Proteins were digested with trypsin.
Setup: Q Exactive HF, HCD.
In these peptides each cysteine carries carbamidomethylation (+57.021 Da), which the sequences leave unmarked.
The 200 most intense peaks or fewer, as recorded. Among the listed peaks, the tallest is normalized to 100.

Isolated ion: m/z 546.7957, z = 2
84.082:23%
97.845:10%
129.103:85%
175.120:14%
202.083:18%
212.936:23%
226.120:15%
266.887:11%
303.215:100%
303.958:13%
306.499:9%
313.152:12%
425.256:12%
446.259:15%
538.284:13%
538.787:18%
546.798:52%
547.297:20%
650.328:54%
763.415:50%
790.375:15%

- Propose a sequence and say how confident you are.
  SNKLTMDKR, 99%

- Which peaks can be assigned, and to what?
  84.082: Imm-K-17
175.120: y1
202.083: b2
303.215: y2
313.152: b3-17
425.256: b4-18
446.259: y7^2
538.284: p-17^2
546.798: p^2
547.297: p^2 13C
650.328: y5
763.415: y6
790.375: b7

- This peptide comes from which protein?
  Nebulin (Neb, A0A571BF58), residues 1734 to 1742.

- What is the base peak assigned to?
  The ion observed at m/z 303.215 is y2. It represents the last 2 residues (KR), charge 1+.